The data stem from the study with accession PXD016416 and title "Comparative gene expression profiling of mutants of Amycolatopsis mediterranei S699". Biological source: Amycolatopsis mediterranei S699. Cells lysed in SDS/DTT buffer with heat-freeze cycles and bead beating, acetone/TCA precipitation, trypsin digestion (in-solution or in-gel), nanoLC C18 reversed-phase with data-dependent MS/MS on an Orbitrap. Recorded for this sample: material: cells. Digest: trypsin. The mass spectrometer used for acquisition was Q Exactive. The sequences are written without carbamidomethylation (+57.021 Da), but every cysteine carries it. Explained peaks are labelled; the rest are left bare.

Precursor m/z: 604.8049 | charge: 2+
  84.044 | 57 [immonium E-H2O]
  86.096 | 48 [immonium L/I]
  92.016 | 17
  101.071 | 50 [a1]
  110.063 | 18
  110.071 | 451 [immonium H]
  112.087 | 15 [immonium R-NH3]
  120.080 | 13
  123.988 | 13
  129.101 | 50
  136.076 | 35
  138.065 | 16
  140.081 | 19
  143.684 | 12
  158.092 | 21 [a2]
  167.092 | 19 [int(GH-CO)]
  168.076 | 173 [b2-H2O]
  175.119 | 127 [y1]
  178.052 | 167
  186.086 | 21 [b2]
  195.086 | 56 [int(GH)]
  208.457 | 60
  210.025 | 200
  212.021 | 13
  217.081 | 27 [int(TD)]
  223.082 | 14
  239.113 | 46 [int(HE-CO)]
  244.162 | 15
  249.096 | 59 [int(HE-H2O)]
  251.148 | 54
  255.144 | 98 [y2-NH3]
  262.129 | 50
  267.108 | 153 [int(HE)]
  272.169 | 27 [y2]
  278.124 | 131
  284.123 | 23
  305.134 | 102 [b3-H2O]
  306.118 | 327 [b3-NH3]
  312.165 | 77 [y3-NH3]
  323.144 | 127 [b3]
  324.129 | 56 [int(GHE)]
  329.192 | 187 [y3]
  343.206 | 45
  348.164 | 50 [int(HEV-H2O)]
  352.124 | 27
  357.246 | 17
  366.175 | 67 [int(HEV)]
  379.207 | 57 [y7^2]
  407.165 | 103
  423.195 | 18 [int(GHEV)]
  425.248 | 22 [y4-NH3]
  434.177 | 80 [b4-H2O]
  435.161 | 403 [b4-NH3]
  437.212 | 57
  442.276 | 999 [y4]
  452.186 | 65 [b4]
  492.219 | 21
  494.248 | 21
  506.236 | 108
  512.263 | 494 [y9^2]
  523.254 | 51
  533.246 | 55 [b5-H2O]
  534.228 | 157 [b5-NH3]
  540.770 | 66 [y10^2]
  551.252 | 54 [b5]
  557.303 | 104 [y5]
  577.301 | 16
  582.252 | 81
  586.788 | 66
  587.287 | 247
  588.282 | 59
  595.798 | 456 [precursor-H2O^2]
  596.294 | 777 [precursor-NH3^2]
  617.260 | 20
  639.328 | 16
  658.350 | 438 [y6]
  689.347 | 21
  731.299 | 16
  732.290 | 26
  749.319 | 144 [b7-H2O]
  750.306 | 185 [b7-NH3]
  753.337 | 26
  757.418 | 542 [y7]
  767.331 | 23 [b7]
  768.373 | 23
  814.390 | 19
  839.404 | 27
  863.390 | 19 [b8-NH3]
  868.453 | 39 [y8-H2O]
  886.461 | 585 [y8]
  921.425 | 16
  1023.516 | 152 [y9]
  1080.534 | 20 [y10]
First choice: QGHEVTDIGPR
Posterior probability: 99%
Molecular formula: C50H81N17O18; Theoretical neutral mass: 1207.5945 Da; From protein: Ribose-5-phosphate isomerase B (RAM_34950, A0A9R0UC65); Organism: Amycolatopsis mediterranei; Observed mass: 1207.595 Da; Order not fixed by the main ion series: none